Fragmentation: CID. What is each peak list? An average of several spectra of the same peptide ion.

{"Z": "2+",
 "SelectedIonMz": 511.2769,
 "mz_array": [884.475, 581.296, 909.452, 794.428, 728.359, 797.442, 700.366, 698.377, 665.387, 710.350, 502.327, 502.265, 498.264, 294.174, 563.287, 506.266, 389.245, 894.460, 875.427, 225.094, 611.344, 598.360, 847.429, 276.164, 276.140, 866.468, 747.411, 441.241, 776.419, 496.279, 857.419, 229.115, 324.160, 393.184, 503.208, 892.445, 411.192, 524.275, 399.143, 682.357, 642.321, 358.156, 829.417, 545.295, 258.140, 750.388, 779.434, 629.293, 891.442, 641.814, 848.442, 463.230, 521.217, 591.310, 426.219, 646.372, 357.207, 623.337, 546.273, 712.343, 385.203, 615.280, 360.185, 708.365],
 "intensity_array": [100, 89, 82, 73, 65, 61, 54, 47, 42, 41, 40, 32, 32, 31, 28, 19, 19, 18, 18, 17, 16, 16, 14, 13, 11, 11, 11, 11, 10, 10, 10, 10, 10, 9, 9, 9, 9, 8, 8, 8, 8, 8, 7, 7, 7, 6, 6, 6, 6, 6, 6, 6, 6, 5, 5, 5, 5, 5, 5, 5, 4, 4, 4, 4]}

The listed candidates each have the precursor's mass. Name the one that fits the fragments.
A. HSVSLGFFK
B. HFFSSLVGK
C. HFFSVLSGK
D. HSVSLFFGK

A. A count of matched b and y ions gives 14 for A, 3 for B, 2 for C and 10 for D.

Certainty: 0.99
Fragment annotation:
  225.094 b2
  258.140 int SLG
  276.164 y2-H2O
  294.174 y2
  324.160 b3
  357.207 int VSLG
  393.184 b4-H2O
  411.192 b4
  441.241 y3
  496.279 a5
  498.264 y4
  502.265 p-H2O 2+
  506.266 b5-H2O
  524.275 b5
  563.287 b6-H2O
  581.296 b6
  611.344 y5
  698.377 y6
  700.366 a7
  710.350 b7-H2O
  728.359 b7
  779.434 y7-H2O
  797.442 y7
  847.429 a8
  848.442 a8 isotope
  857.419 b8-H2O
  866.468 y8-H2O
  875.427 b8
  884.475 y8